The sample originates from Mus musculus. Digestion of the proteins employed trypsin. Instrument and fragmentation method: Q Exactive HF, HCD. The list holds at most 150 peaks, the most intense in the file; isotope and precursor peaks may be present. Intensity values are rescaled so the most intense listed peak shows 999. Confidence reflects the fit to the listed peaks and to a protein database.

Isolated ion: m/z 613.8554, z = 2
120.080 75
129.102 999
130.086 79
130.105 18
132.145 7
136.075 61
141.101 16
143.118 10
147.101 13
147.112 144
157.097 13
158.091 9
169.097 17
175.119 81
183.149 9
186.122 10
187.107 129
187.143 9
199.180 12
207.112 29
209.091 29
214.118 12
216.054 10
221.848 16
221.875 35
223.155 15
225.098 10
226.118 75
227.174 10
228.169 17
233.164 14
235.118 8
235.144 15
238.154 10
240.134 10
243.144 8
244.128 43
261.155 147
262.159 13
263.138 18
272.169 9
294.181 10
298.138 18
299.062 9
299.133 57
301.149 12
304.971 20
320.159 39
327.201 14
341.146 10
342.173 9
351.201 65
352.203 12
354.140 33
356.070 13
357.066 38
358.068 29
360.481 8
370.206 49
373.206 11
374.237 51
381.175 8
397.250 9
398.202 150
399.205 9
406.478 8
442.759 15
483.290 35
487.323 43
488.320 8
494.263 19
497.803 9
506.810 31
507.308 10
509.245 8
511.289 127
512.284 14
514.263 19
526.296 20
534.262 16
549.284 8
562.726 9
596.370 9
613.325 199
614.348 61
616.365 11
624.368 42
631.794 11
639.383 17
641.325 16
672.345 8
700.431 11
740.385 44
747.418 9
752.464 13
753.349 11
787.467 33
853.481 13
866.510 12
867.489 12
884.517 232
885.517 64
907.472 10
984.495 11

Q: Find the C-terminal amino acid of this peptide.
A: It is lysine (K).

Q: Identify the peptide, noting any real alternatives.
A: DVKPSNVLINK
How sure: confident

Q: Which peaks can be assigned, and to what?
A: y(1)-18 = 129.102, y(1)-17 = 130.086, y(1)-18 iso1 = 130.105, y(1) = 147.112, a(2) = 187.107, y(2)-18 = 243.144, y(2)-17 = 244.128, y(2) = 261.155, y(2) iso1 = 262.159, PSN internal = 299.133, SNV internal = 301.149, NVL internal = 327.201, y(3) = 374.237, PSNV internal = 398.202, PSNV internal iso1 = 399.205, y(8)^2 = 442.759, y(4) = 487.323, y(9)-18^2 = 497.803, y(9)^2 = 506.810, y(9)^2 iso1 = 507.308, PSNVL internal = 511.289, a(6) = 613.325, PSNVLI internal = 624.368, b(6) = 641.325, y(6) = 700.431, b(7) = 740.385, y(7) = 787.467, b(8) = 853.481, y(8)-18 = 866.510, y(8)-17 = 867.489, y(8) = 884.517, y(8) iso1 = 885.517

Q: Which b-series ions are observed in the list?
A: b6, b7 and b8.

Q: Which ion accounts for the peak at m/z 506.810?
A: What appears at m/z 506.810 is y(9)^2, namely the last 9 residues (KPSNVLINK), charge 2+.